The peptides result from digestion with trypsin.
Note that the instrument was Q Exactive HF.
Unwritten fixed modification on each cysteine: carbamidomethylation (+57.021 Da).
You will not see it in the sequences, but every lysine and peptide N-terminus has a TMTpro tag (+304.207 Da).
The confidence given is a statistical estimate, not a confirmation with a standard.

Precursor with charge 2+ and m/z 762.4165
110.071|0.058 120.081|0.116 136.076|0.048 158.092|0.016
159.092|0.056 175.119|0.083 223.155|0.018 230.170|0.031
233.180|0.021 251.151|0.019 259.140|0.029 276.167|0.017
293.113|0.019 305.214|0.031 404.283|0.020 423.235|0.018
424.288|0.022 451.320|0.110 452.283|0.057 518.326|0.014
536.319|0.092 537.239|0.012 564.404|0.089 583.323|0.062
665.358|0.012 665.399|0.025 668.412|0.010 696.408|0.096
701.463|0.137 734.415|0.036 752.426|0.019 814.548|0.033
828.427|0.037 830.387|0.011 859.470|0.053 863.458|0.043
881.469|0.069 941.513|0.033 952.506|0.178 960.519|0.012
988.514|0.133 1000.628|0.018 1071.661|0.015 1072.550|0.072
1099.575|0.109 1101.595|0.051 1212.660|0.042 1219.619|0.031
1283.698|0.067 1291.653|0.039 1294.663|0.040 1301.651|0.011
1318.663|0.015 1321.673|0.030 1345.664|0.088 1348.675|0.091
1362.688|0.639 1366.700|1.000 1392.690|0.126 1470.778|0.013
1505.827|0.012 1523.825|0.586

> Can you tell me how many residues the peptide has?
A total of 9 residues.

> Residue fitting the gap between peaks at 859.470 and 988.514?
For a gap of 129.044, the match is glutamate (E), with residue mass 129.043.

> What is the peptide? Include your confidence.
  FMIYELFTR | 99%

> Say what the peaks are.
1523.825 -> prec+ | 988.514 -> b5+ | 120.081 -> F immonium | 696.408 -> b3+ | 536.319 -> y4+ | 175.119 -> y1+ | 1072.550 -> y8+ | 583.323 -> b2+ | 452.283 -> b1+ | 859.470 -> b4+ | 1101.595 -> b6+ | 136.076 -> Y immonium | 828.427 -> y6+ | 941.513 -> y7+ | 305.214 -> tag ion | 259.140 -> y2-NH3+ | 424.288 -> a1+ | 423.235 -> y3+ | 276.167 -> y2+ | 158.092 -> y1-NH3+ | 665.358 -> y5+ | 960.519 -> a5+ | 537.239 -> internal-MIYE | 668.412 -> a3+
Likely co-fragmented peptide: VNFSEAFIAWIHIK (3+), giving 451.320 -> y1+ | 518.326 -> b2+ | 564.404 -> y2+ | 665.399 -> b3+ | 701.463 -> y3+ | 752.426 -> b4+ | 814.548 -> y4+ | 881.469 -> b5+ | 952.506 -> b6+ | 1000.628 -> y5+ | 1071.661 -> y6+ | 1099.575 -> b7+ | 1212.660 -> b8+ | 1283.698 -> b9+